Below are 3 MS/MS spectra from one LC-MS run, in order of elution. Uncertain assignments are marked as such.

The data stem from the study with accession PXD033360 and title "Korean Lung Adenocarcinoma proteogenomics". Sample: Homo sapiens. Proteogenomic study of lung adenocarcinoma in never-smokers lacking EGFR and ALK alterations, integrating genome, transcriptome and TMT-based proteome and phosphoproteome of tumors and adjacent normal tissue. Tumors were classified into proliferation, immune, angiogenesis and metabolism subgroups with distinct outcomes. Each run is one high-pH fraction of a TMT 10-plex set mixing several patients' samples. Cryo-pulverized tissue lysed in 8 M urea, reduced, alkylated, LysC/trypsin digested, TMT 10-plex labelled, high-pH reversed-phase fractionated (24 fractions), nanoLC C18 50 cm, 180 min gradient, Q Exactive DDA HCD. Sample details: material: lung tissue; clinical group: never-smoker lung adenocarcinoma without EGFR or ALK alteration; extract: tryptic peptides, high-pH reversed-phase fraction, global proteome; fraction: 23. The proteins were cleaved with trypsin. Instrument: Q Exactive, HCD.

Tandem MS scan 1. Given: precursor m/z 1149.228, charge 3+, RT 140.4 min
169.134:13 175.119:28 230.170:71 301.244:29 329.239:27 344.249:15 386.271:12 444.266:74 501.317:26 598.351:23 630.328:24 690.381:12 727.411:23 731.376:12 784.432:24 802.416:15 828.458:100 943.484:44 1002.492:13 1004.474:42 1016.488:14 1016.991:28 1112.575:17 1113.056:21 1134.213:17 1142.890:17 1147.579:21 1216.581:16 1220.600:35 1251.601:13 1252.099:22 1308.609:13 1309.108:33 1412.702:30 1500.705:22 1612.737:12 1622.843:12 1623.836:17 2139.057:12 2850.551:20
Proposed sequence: (+229.16)-VDGETASDSESRAESAPLPVSADDTPEVLNR with an M+2 precursor (0.99)
Chemical formula: C139[13C]4H232N39[15N]O58; Cleavages seen: 14 of 30; Protein: Phosphatidate cytidylyltransferase 2 (CDS2, O95674); Residues: 27-57
Peak identities: 175.12 is y1, 230.17 is intact tag, 301.24 is a1, 329.24 is b1, 444.27 is b2, 501.32 is y4, 630.33 is b4, 727.41 is y6, 731.38 is b5, 802.42 is b6, 828.46 is y7, 943.48 is y8, 1004.47 is b8, 1016.49 is b18(2+), 1016.99 is b18(2+) M+1, 1142.89 is parent-NH3(3+), 1216.58 is y11, 1220.60 is y23(2+), 1308.61 is b24(2+), 1309.11 is b24(2+) M+1, 1412.70 is y13, 1500.71 is y29(2+), 1622.84 is y15, 1623.84 is y15 M+1

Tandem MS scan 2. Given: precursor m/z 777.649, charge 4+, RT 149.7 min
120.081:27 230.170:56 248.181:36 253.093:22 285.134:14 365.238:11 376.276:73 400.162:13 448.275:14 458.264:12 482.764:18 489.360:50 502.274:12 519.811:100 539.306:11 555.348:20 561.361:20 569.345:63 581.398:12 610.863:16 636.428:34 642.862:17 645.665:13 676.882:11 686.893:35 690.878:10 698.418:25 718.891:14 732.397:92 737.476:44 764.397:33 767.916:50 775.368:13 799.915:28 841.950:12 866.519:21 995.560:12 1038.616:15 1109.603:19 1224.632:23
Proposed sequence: none found

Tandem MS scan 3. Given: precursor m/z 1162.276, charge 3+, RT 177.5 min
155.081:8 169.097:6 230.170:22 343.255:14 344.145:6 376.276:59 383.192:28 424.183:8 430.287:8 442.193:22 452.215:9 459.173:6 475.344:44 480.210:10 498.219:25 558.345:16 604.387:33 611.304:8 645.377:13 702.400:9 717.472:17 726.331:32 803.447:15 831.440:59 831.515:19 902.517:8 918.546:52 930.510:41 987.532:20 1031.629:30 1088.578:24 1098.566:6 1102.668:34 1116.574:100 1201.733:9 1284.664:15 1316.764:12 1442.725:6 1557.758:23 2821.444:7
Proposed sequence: (+229.16)-LSQSGEVGEPAGTDPGLDDLDVALSNLEVK(+229.16) with an M+1 precursor (0.99)
Chemical formula: C144[13C]8H249N35[15N]2O55; Cleavages seen: 22 of 29; Protein: Fermitin family homolog 3 (FERMT3, Q86UX7); Residues: 304-333
Peak identities: 155.08 is int PG, 169.10 is int PA, 230.17 is intact tag, 343.26 is b1, 344.15 is int LDD, 376.28 is y1, 383.19 is int VGEP, 430.29 is b2, 442.19 is int PAGTD, 459.17 is int DDLD, 475.34 is y2, 498.22 is int PGLDD, 558.35 is b3, 604.39 is y3, 611.30 is int PGLDDL, 645.38 is b4, 702.40 is b5, 717.47 is y4, 803.45 is a6, 831.44 is b6, 831.52 is y5, 902.52 is a7, 918.55 is y6, 930.51 is b7, 987.53 is b8, 1031.63 is y7, 1088.58 is a9, 1098.57 is b9-H2O, 1102.67 is y8, 1116.57 is b9, 1201.73 is y9, 1284.66 is b11, 1316.76 is y10, 1442.73 is b13, 1557.76 is b14, 2821.44 is y26-H2O